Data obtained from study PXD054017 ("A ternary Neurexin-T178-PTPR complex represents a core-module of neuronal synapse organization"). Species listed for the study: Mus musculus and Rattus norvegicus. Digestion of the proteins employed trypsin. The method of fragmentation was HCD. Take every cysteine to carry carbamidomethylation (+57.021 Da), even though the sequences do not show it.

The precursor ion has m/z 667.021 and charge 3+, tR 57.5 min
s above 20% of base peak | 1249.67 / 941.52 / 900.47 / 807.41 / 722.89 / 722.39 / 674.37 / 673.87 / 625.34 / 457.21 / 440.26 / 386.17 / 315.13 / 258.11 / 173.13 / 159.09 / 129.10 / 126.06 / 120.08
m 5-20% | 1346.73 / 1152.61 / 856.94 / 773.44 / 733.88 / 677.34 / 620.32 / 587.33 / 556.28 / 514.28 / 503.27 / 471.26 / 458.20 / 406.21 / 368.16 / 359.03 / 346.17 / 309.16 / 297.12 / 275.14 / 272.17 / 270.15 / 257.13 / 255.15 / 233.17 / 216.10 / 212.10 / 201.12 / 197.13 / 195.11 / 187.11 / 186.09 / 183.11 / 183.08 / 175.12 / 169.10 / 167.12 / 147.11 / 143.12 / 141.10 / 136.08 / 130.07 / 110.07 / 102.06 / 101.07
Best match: [Acetyl]-SAGGAAVPPPPNPAVSFPAPR
Conf.: 99%
Modified residues: acetylation on the N-terminus; Formula: C91H139N25O26; Bonds covered: 15 of 20; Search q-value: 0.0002; Protein's organism: Rattus norvegicus; Precursor neutral mass: 1998.041 Da; Stretches of unproven order: S1-G3, P11-N12, P13-A14, P18-A19
Peak identities: y1 = 175.12, y2 = 272.17, y4 = 440.26, y5 = 587.33, y6 = 674.37, y7 = 773.44, y9 = 941.52, y9++ = 471.26, y11 = 1152.61, y12 = 1249.67, y12++ = 625.34, y13 = 1346.73, y13++ = 673.87, y14++ = 722.39, b3 = 258.11, b4 = 315.13, b5 = 386.17, b6 = 457.21, y2-NH3 = 255.15, b2-H2O = 183.08, b4-H2O = 297.12, b5-H2O = 368.16, a1 = 102.06, int. PA-CO = 141.10, int. PP-CO = 167.12, int. PA = 169.10, int. AGG = 186.09, int. VS = 187.11, int. PP = 195.11, int. VP = 197.13, int. PN = 212.10, int. AGGA = 257.13, int. PPN = 309.16, int. PPPN = 406.21, int. PPPPN = 503.27, immonium F = 120.08, y14++ isotope = 722.89